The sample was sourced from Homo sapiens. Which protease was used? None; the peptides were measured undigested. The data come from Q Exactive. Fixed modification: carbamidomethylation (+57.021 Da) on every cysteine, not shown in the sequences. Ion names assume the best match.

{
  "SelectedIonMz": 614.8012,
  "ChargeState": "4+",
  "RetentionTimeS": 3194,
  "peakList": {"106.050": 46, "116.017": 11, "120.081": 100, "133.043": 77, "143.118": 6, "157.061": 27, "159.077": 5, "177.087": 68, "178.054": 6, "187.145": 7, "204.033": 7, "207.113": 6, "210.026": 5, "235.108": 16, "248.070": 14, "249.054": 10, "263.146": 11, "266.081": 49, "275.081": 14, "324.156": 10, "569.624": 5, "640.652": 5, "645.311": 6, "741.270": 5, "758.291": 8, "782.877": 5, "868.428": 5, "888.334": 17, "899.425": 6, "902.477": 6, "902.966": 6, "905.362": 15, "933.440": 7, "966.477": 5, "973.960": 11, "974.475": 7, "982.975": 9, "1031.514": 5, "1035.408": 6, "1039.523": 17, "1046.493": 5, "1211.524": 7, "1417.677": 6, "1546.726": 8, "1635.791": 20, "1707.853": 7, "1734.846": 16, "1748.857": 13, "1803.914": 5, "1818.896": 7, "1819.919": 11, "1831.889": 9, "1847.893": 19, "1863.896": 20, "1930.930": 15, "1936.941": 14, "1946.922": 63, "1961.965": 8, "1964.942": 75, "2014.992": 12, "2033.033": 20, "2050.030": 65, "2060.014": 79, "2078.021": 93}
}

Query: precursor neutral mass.
Neutral mass = 4 × (m/z − 1.00728) = 2455.176 Da.

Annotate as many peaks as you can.
| m/z | ion |
|---|---|
| 120.08 | imm F |
| 2078.02 | b17 |
| 2060.01 | b17-18 |
| 133.04 | imm C(cam) |
| 1964.94 | b16 |
| 2050.03 | a17 |
| 1946.92 | b16-18 |
| 266.08 | y2 |
| 106.05 | y1 |
| 1863.90 | b15 |
| 1635.79 | b13 |
| 1039.52 | y9 |
| 1734.85 | b14 |
| 275.08 | b2 |
| 248.07 | y2-18 |
| 1936.94 | a16 |
| 973.96 | b16-18^2+ |
| 982.98 | b16^2+ |
| 1546.73 | b12-18 |
| 974.48 | b16-17^2+ |
| 1417.68 | b11 |
| 899.43 | b7 |
| 782.88 | b12^2+ |
| 1046.49 | b8 |

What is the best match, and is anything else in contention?
1. NCFAIRHFENKFAVETLICS (99%)

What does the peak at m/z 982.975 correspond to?
It is b16^2+ at m/z 982.975: the first 16 residues (NCFAIRHFENKFAVET), charge 2+.

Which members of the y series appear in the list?
y1, y2 and y9.

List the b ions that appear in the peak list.
b2, b7, b8, b11, b12, b13, b14, b15, b16 and b17.